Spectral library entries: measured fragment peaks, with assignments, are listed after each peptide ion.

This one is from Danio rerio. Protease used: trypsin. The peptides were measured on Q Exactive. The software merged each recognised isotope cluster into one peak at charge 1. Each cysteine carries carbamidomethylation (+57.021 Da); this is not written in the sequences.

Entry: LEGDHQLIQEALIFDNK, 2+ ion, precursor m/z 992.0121
102.056	3	imm. E
110.071	15	imm. H
120.081	16	imm. F
129.102	32	y(1)-H2O
130.086	10	y(1)-NH3
136.076	9	?
147.113	20	y(1)
199.181	4	?
201.123	4	?
209.091	4	?
215.139	5	a(2)
226.118	10	?
227.103	6	?
242.150	4	int. QL
244.129	12	y(2)-NH3
258.108	4	int. QE
261.156	52	y(2)
263.103	4	int. FD
266.123	4	int. HQ
359.157	4	y(3)-NH3
376.183	21	y(3)
377.144	4	int. FDN
438.171	7	int. GDHQ
506.227	5	y(4)-NH3
523.249	63	y(4)
551.259	5	?
552.238	13	b(5)
555.313	4	?
561.265	4	?
569.265	11	?
609.298	4	b(11)-NH3²⁺
636.330	18	y(5)
662.290	4	b(6)-H2O
680.298	30	b(6)
749.409	8	y(6)
765.377	4	?
793.381	30	b(7)
820.445	6	y(7)
906.467	26	b(8)
949.492	5	y(8)
974.482	4	?
982.993	6	precursor-H2O²⁺
983.477	8	?
983.990	6	?
1034.515	8	b(9)
1041.959	6	?
1060.518	8	y(9)-NH3
1077.550	16	y(9)
1163.558	6	?
1163.566	16	b(10)
1190.644	9	y(10)
1191.627	5	?
1234.605	34	b(11)
1235.592	8	?
1303.713	6	y(11)
1304.701	6	?
1347.679	30	b(12)
1431.764	7	y(12)
1460.781	12	b(13)
1461.754	8	?
1568.839	10	y(13)
1722.869	5	b(15)
1740.885	13	y(15)
1983.010	100	precursor
Confidence in the match: 99%

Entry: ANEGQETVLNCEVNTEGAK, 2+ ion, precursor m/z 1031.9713
129.066	6	int. GA
129.103	3	y(1)-H2O
136.076	3	?
138.055	6	?
147.113	15	y(1)
149.525	3	?
168.065	3	?
169.061	10	b(2)-NH3
175.118	7	?
186.087	29	b(2)
204.085	6	?
218.148	3	y(2)
241.080	4	?
243.133	4	?
244.093	7	int. NE
258.108	5	int. QE
275.170	17	y(3)
297.119	17	b(3)-H2O
298.102	7	b(3)-NH3
315.128	18	b(3)
341.145	6	?
355.124	6	b(4)-NH3
389.178	5	?
404.121	3	int. NCE
404.213	8	y(4)
410.167	3	?
429.172	6	int. NEGQ
465.173	3	?
483.183	9	b(5)-NH3
488.116	3	?
505.261	13	y(5)
612.225	5	b(6)-NH3
619.303	36	y(6)
629.242	9	b(6)
712.298	7	?
713.279	7	b(7)-NH3
718.370	10	y(7)
730.297	7	b(7)
794.321	5	?
795.336	4	?
799.362	3	?
812.348	6	b(8)-NH3
829.391	5	y(8)-H2O
846.451	3	?
847.416	10	y(8)
926.419	6	?
1007.445	27	y(9)
1009.466	3	?
1014.466	8	?
1022.474	13	?
1022.963	4	precursor-H2O²⁺
1121.485	67	y(10)
1136.509	6	?
1216.552	4	y(11)-H2O
1231.643	8	?
1234.569	100	y(11)
1236.554	11	?
1333.622	13	y(12)
1334.651	9	?
1335.615	4	?
1434.665	15	y(13)
1435.712	18	?
1436.691	4	?
1563.709	17	y(14)
Confidence in the match: 98%

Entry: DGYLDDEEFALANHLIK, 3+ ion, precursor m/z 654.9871
102.055	3	imm. E
110.072	2	imm. H
119.050	3	?
120.081	15	imm. F
127.050	1	?
129.102	3	y(1)-H2O
130.086	4	y(1)-NH3
136.076	100	imm. Y
145.061	3	a(2)
147.113	7	y(1)
157.133	1	?
173.055	4	b(2)
173.128	1	?
191.118	1	?
193.096	2	?
201.123	3	int. LD-CO
203.067	2	int. DD-CO
229.118	2	int. LD
231.061	5	int. DD
245.076	4	int. DE
249.159	6	?
251.150	1	int. HL
259.092	3	int. EE
260.196	5	y(2)
290.112	2	?
308.126	2	a(3)
323.144	1	int. ANH
336.119	12	b(3)
342.094	2	int. DDE-H2O
344.145	2	int. LDD
356.107	1	int. DEE-H2O
360.102	5	int. DDE
365.190	1	int. NHL
373.279	1	y(3)
374.120	3	int. DEE
404.754	2	y(7)²⁺
436.229	2	int. LANH
448.217	1	?
473.191	1	?
489.146	6	int. DDEE
510.335	1	y(4)
521.318	1	?
549.314	3	?
593.363	2	?
620.350	2	?
624.376	4	y(5)
678.384	1	y(6)-NH3
695.417	14	y(6)
700.357	1	y(12)²⁺
700.865	2	?
733.440	1	?
757.865	1	y(13)²⁺
758.375	3	?
808.502	13	y(7)
879.532	16	y(8)
883.095	1	?
1009.567	1	y(9)-NH3
1026.604	12	y(9)
1155.648	2	y(10)
1266.690	3	y(11)-H2O
1627.819	7	y(14)
1852.735	1	?
Confidence in the match: 99%